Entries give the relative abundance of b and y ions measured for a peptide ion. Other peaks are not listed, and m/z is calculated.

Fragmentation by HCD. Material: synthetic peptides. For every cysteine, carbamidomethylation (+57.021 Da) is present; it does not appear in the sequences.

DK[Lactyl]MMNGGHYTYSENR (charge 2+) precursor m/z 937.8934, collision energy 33
• 175.119|32 (y1)
• 289.162|29 (y2)
• 316.150|100 (b2)
• 418.204|6 (y3)
• 447.191|51 (b3)
• 505.237|23 (y4)
• 535.239|7 (y8++)
• 649.281|10 (y11++)
• 668.300|25 (y5)
• 714.802|8 (y12++)
• 749.296|5 (b6)
• 769.348|47 (y6)
• 780.322|15 (y13++)
• 880.380|8 (y14++)
• 932.411|59 (y7)
• 943.376|11 (b8)
• 1069.470|25 (y8)
• 1106.439|8 (b9)
• 1126.491|18 (y9)
• 1183.513|45 (y10)
• 1207.487|4 (b10)
• 1297.556|49 (y11)
• 1428.596|40 (y12)
• 1559.637|18 (y13)

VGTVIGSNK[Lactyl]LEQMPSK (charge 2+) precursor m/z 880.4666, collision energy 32
• 147.113|30 (y1)
• 157.097|25 (b2)
• 234.145|9 (y2)
• 258.145|86 (b3)
• 331.198|100 (y3)
• 357.213|44 (b4)
• 462.238|33 (y4)
• 470.297|11 (b5)
• 527.319|1 (b6)
• 590.297|22 (y5)
• 614.351|1 (b7)
• 617.311|1 (y10++)
• 645.822|1 (y11++)
• 715.371|1 (b13++)
• 719.339|32 (y6)
• 728.394|1 (b8)
• 802.422|1 (y14++)
• 832.423|19 (y7)
• 928.510|2 (b9)
• 1032.539|12 (y8)
• 1041.594|1 (b10)
• 1146.582|7 (y9)
• 1233.614|24 (y10)
• 1290.636|89 (y11)
• 1403.720|32 (y12)
• 1429.736|1 (b13)
• 1502.788|2 (y13)

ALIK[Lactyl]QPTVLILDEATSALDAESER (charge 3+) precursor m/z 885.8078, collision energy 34
• 175.119|100 (y1)
• 185.128|38 (b2)
• 591.273|42 (y5)
• 819.384|43 (y7)
• 890.421|37 (y8)
• 977.453|37 (y9)

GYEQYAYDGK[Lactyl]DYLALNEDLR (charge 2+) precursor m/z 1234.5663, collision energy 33
• 175.119|51 (y1)
• 221.092|10 (b2)
• 288.203|100 (y2)
• 646.315|20 (y5)
• 759.400|18 (y6)
• 830.437|30 (y7)
• 1106.584|21 (y9)
• 1221.611|11 (y10)
• 1478.749|12 (y12)
• 1756.839|10 (y14)